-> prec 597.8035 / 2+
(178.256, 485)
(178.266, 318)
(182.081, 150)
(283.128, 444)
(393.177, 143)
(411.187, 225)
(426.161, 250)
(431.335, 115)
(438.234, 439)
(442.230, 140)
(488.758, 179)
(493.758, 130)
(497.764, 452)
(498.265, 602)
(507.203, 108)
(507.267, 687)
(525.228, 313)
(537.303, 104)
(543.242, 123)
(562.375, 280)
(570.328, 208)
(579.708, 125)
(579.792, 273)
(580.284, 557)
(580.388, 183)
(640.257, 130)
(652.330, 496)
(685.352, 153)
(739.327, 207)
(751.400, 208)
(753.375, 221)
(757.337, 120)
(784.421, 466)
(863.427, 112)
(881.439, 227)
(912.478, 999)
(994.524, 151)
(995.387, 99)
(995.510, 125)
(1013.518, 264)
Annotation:
  182.081 y(1)
  283.128 y(2)
  411.187 y(3)
  753.375 y(6)
  881.439 y(7)
  994.524 y(8)
  497.764 y(8)^2+
  442.230 b(4)
  570.328 b(5)
  685.352 b(6)
  784.421 b(7)
  912.478 b(8)
  1013.518 b(9)
  507.267 b(9)^2+
  393.177 y(3)-H2O
  863.427 y(7)-H2O
  488.758 y(8)-H2O^2+
  995.510 b(9)-H2O
  498.265 b(9)-H2O^2+
Putative IDs:
#1 AEIQKDVQTY (99%)
Chemical formula: C52H83N13O19
Calculated mass: 1193.5928 Da
Precursor error: -0.3 ppm
Explained intensity: 54%
Bond coverage: 8 of 9
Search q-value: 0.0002
Protein: Arsenite methyltransferase (AS3MT, Q9HBK9)
Taxon: Homo sapiens
Measured neutral mass: 1193.592 Da
Further peaks fit a co-eluting peptide: EENAVDVKQY, 2+, precursor 597.78. Ions: y(3) 438.234, y(4) 537.303, b(5) 543.242, y(5) 652.330, y(6) 751.400, b(7) 757.337

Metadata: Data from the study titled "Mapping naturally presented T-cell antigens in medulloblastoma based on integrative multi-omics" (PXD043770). Species of origin: Homo sapiens. Recorded for this sample: material: brain tumor tissue; clinical group: medulloblastoma; extract: HLA class I immunoprecipitation (W6/32). No protease was used to prepare these peptides. The fragmentation method was CID, and the measurements were made on Orbitrap Fusion Lumos.